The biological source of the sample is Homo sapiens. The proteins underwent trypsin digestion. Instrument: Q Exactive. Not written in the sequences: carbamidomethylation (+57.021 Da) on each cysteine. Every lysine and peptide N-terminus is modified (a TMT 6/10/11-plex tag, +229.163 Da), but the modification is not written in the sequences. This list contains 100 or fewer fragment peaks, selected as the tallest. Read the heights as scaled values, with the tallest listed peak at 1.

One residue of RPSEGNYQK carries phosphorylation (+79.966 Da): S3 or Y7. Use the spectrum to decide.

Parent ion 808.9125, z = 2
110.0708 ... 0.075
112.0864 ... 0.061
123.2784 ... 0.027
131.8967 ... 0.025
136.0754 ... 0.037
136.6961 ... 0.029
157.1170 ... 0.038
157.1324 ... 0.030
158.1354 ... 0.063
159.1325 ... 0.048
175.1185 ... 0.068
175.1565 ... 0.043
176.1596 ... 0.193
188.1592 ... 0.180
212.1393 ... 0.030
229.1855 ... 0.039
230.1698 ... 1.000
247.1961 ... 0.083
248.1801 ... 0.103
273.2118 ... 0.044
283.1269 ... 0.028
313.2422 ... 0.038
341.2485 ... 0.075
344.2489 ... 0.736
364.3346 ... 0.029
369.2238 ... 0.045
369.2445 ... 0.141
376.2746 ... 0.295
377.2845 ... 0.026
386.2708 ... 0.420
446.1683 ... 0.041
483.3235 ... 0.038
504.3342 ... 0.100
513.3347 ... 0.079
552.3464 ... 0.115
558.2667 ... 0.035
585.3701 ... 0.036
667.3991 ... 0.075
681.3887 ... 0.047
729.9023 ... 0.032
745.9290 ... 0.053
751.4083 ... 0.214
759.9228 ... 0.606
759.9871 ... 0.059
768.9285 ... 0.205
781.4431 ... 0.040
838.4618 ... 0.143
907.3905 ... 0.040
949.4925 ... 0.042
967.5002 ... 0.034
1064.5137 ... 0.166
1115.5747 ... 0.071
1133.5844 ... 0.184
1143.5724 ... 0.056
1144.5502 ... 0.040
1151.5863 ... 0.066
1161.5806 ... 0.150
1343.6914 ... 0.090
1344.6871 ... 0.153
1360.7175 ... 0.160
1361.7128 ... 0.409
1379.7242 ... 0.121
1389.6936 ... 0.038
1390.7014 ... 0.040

Take y3 at 667.3991, y4 at 781.4431 and y5 at 838.4618: this evidence fits S3 and not Y7. Assigned site S3: RPS[+79.9663]EGNYQK.

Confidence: very high, 99%
Peaks accounted for:
immonium R-NH3	112.0864
immonium Y	136.0754
tag ion	230.1698
y1	376.2746
b1	386.2708
b2	483.3235
y2	504.3342
b3-H3PO4	552.3464
y3	667.3991
b4-H3PO4	681.3887
p-H3PO4++	759.9228
y4	781.4431
y5	838.4618
y6-H2O	949.4925
y6	967.5002
y8-H3PO4	1133.5844
b8-H3PO4	1143.5724